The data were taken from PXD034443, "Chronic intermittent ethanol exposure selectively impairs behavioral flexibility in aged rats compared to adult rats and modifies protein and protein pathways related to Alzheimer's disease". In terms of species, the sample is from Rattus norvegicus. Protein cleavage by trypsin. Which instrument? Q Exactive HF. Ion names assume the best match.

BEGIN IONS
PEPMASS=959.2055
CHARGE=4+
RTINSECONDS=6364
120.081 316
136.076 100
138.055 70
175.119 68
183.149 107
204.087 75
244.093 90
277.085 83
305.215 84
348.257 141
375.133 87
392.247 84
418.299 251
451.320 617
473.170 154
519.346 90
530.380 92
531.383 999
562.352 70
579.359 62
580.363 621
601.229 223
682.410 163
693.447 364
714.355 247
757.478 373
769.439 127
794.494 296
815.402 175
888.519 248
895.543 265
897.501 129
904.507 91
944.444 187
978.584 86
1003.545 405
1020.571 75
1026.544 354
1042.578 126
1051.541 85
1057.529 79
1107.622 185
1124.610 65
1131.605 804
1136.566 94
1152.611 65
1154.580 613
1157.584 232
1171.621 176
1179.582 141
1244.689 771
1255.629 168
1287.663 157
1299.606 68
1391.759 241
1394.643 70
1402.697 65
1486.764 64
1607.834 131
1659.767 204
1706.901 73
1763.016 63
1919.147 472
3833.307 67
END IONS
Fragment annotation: y1+ +R (175.119), y6+ (714.355), y7+ +T (815.402), y8+ +E (944.444), y9+ +I (1057.529), y10+ +P (1154.580), y11+ +T (1255.629), y12+ +F (1402.697), b1+ +(tmtpro)-L (418.299), b2+ +T (519.346), b3+ +Y (682.410), b4+ +S (769.439), b5+ +Q (897.501), b6+ +E (1026.544), b7+ +M (1157.584), b11+ (1659.767), y10-H2O+ (1136.566), b8-H2O+ (1299.606), int QDM (375.133), imm(F) (120.081), imm(Y) (136.076), intact tag (305.215)
Likeliest peptide: (tmtpro)-LTYSQEMC(cam)DNIQDMLGDLFTPIETPEAQNR
Probability correct: 0.99
Mods: a TMTpro tag on the N-terminus and carbamidomethylation on C8 | Monoisotopic mass: 3832.7919 Da | Mass error: +0.3 ppm | Bond coverage: 16 of 29 | From protein: Syntaxin binding protein 5L (Stxbp5l, D3ZU84) | Protein positions: 1050-1079 | Organism: Rattus norvegicus | Neutral mass: 3832.793 Da | Order not shown by the fragments: C8-I11, Q12-L18, P25-N29